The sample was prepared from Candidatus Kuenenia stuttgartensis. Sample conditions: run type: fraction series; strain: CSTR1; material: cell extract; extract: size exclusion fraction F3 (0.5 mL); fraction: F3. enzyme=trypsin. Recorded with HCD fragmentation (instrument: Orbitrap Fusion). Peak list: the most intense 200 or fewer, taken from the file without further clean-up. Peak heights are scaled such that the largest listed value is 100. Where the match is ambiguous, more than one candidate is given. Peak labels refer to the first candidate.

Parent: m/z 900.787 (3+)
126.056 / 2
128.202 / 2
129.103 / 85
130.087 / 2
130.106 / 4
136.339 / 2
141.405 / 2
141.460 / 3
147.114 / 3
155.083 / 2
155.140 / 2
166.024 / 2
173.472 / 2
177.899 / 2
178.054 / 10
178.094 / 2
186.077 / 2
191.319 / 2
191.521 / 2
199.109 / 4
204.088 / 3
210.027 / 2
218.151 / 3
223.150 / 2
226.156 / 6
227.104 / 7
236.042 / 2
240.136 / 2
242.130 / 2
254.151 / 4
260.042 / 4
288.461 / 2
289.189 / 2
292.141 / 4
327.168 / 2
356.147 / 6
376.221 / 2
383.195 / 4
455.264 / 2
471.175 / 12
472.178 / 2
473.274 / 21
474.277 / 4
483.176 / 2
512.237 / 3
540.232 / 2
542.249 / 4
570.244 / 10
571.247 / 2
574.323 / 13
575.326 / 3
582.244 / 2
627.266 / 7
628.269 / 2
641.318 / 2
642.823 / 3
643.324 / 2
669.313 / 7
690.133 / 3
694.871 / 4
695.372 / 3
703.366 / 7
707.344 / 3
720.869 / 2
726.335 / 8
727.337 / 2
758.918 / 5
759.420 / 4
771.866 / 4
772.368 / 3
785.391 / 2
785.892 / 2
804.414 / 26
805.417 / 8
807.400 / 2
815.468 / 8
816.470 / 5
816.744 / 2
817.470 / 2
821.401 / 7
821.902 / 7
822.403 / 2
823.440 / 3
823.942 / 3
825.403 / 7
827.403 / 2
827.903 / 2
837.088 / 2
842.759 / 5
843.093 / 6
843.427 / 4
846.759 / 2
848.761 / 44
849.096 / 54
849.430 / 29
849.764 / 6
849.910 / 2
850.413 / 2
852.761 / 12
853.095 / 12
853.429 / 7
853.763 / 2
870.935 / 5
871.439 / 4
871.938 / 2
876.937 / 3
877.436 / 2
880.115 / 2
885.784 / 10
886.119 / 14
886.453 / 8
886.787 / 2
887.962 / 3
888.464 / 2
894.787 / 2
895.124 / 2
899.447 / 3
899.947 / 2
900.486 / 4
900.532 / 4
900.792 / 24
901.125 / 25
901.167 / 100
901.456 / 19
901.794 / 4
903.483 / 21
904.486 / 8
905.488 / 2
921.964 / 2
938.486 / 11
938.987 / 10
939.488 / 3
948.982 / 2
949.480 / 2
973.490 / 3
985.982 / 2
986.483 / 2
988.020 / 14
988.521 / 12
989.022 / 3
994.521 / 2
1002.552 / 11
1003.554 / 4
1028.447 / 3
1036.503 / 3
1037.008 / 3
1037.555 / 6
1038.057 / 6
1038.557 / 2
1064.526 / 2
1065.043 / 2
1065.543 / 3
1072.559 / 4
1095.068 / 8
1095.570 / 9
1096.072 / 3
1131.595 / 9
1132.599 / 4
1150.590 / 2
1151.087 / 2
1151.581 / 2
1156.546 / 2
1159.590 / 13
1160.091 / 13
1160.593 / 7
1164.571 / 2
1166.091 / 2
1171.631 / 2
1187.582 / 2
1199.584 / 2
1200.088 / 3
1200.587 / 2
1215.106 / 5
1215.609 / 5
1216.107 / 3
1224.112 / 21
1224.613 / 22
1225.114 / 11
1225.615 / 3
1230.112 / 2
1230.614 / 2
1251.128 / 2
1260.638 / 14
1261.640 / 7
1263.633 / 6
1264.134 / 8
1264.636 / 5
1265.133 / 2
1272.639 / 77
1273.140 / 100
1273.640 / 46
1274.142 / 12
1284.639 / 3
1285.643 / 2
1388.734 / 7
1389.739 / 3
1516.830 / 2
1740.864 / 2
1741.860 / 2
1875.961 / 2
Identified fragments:
m/z 147.11: y_1
m/z 218.15: y_2
m/z 289.19: y_3
m/z 376.22: y_4
m/z 473.27: y_5
m/z 574.32: y_6
m/z 703.37: y_7
m/z 804.41: y_8
m/z 903.48: y_9
m/z 1002.55: y_10
m/z 1131.60: y_11
m/z 1260.64: y_12
m/z 1388.73: y_13
m/z 694.87: y_13^2
m/z 1516.83: y_14
m/z 758.92: y_14^2
m/z 823.44: y_15^2
m/z 887.96: y_16^2
m/z 1875.96: y_17
m/z 938.49: y_17^2
m/z 988.02: y_18^2
m/z 1037.56: y_19^2
m/z 1095.07: y_20^2
m/z 1159.59: y_21^2
m/z 1224.11: y_22^2
m/z 1272.64: y_23^2
m/z 848.76: y_23^3
m/z 254.15: b_2
m/z 383.20: b_3
m/z 512.24: b_4
m/z 627.27: b_5
m/z 726.34: b_6
m/z 825.40: b_7
m/z 720.87: b_12^2
m/z 785.39: b_13^2
m/z 849.91: b_14^2
m/z 948.98: b_16^2
m/z 130.09: y_1-NH3
m/z 455.26: y_5-H2O
m/z 1150.59: y_21-H2O^2
m/z 1215.11: y_22-H2O^2
m/z 1263.63: y_23-H2O^2
m/z 807.40: b_7-H2O
m/z 129.10: a_1
m/z 226.16: a_2
m/z 894.79: parent-H2O^3
m/z 900.79: parent^3
m/z 199.11: internal-TP
m/z 227.10: internal-PE
m/z 327.17: internal-PSAA
m/z 356.15: internal-PEE
m/z 471.18: internal-PEED
m/z 570.24: internal-PEEDV
m/z 669.31: internal-PEEDVV
m/z 130.11: a_1 iso1
m/z 472.18: internal-PEED iso1
m/z 474.28: y_5 iso1
m/z 571.25: internal-PEEDV iso1
m/z 575.33: y_6 iso1
m/z 628.27: b_5 iso1
m/z 695.37: y_13^2 iso1
m/z 727.34: b_6 iso1
m/z 759.42: y_14^2 iso1
m/z 785.89: b_13^2 iso1
m/z 805.42: y_8 iso1
m/z 823.94: y_15^2 iso1
m/z 849.10: y_23^3 iso1
m/z 849.43: y_23^3 iso2
m/z 849.76: y_23^3 iso3
m/z 850.41: b_14^2 iso1
m/z 888.46: y_16^2 iso1
m/z 895.12: parent-H2O^3 iso1
m/z 901.13: parent^3 iso1
m/z 901.46: parent^3 iso2
m/z 901.79: parent^3 iso3
m/z 904.49: y_9 iso1
m/z 905.49: y_9 iso2
m/z 938.99: y_17^2 iso1
m/z 939.49: y_17^2 iso2
m/z 949.48: b_16^2 iso1
m/z 988.52: y_18^2 iso1
m/z 989.02: y_18^2 iso2
m/z 1003.55: y_10 iso1
m/z 1038.06: y_19^2 iso1
m/z 1038.56: y_19^2 iso2
m/z 1095.57: y_20^2 iso1
m/z 1096.07: y_20^2 iso2
m/z 1132.60: y_11 iso1
m/z 1151.09: y_21-H2O^2 iso1
m/z 1151.58: y_21-H2O^2 iso2
m/z 1160.09: y_21^2 iso1
m/z 1160.59: y_21^2 iso2
m/z 1215.61: y_22-H2O^2 iso1
m/z 1216.11: y_22-H2O^2 iso2
m/z 1224.61: y_22^2 iso1
m/z 1225.11: y_22^2 iso2
m/z 1225.62: y_22^2 iso3
m/z 1261.64: y_12 iso1
m/z 1264.13: y_23-H2O^2 iso1
m/z 1264.64: y_23-H2O^2 iso2
m/z 1265.13: y_23-H2O^2 iso3
m/z 1273.14: y_23^2 iso1
m/z 1273.64: y_23^2 iso2
m/z 1274.14: y_23^2 iso3
m/z 1389.74: y_13 iso1
Proposed peptide: [Carbamidomethyl]-VPEEDVVTEEKKEEVVTETPSAAK
Estimated confidence: 75%
Precursor neutral mass: 2699.339 Da